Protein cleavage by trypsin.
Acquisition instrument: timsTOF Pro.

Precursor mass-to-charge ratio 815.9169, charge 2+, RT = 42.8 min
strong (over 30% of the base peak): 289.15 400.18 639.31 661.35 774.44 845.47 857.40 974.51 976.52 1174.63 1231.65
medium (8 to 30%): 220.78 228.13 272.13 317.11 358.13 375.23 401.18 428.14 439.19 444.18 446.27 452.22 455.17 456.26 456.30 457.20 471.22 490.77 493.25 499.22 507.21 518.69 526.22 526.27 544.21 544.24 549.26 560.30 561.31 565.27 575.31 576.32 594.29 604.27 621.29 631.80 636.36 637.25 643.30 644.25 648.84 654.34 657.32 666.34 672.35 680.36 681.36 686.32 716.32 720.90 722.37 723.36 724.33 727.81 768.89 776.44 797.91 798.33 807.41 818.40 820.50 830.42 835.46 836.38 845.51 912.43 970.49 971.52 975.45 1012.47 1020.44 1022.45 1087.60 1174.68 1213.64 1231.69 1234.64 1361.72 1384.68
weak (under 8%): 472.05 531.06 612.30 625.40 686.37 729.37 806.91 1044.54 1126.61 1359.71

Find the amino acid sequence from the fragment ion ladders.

The 2+ precursor at m/z 815.9169 corresponds to a neutral mass of 1629.819 Da.

y series (read from the C-terminus; start 19.018, water plus a proton):
y(n) 375.23: +356.21 = an unassigned stretch
y(n) 446.27: +71.04 = A
y(n) 560.30: +114.03 = N
y(n) 661.35: +101.05 = T
y(n) 774.44: +113.09 = L/I
y(n) 845.47: +71.03 = A
y(n) 974.51: +129.04 = E
y(n) 1087.60: +113.09 = L/I
y(n) 1174.63: +87.03 = S
y(n) 1231.65: +57.02 = G
y(n) 1359.71: +128.06 = Q
From the last y ion to the intact peptide (MH+): 271.12 = possibly D + R

b series (read from the N-terminus; start 1.007, a proton):
b(n) 272.13: +271.12 = possibly D + R
b(n) 400.18: +128.05 = Q
b(n) 457.20: +57.02 = G
b(n) 544.24: +87.04 = S
b(n) 657.32: +113.08 = L/I
b(n) 857.40: +200.08 = possibly A + E
b(n) 970.49: +113.09 = L/I

The steps fix [271.12]QGSLEALTNA[356.21], where a mass stands for residues that they leave open. Leu and Ile weigh the same, so both are written L.

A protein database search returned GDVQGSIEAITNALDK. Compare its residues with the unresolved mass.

271.12 = GDV (calculated 271.117)
356.21 = LDK (calculated 356.206)
Whole peptide: calculated 1629.821 Da, measured 1629.819.

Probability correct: 99%
Fragment matches: y9 974.51; y12 1231.65; y6 661.35; y8 845.47; b7-H2O 639.31; b4 400.18; y11 1174.63; y7 774.44; b9 857.40; b6 544.24; b5 457.20; b6-H2O 526.22; y5 560.30; y13(2+) 680.36; y10 1087.60; y3 375.23; b7 657.32; precursor-NH3(2+) 807.41; b10 970.49; y12-H2O 1213.64; int VQ 228.13; b3 272.13; y14-H2O(2+) 720.90; b5-H2O 439.19; y4 446.27; precursor-H2O(2+) 806.91; y13 1359.71